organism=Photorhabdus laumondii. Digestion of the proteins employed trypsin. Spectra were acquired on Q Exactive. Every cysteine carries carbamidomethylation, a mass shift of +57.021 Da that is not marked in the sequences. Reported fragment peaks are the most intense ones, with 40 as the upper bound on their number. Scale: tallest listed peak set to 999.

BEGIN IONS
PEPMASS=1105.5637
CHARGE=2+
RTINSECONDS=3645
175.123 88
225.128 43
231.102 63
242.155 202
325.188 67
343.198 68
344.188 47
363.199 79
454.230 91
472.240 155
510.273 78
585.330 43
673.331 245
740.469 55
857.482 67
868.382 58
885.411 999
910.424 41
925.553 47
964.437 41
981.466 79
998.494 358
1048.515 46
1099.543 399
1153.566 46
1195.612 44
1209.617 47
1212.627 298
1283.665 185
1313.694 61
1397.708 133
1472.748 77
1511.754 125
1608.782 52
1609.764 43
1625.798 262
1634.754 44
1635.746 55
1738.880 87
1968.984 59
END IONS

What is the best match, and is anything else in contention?
IQTEINNNALTLPDYFTSR - firm

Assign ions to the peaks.
231.102 internal-TE, 325.188 b3-H2O, 343.198 b3, 344.188 internal-TEI, 363.199 y3, 454.230 b4-H2O, 472.240 b4, 510.273 y4, 585.330 b5, 673.331 y5, 868.382 y7-NH3, 885.411 y7, 910.424 b8-NH3, 981.466 b9-NH3, 998.494 b9, 1099.543 y9, 1195.612 b11-NH3, 1212.627 b11, 1283.665 y11, 1397.708 y12, 1511.754 y13, 1608.782 y14-NH3, 1609.764 y14-NH3 iso1, 1625.798 y14, 1738.880 y15, 1968.984 y17

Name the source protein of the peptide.
Sodium/proline symporter (putP, A0A6L9JJQ8), residues 99 to 117.

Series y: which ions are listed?
y3, y4, y5, y7, y9, y11, y12, y13, y14, y15 and y17.

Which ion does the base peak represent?
The signal at m/z 885.411 is annotated y7: the last 7 residues (PDYFTSR), charge 1+.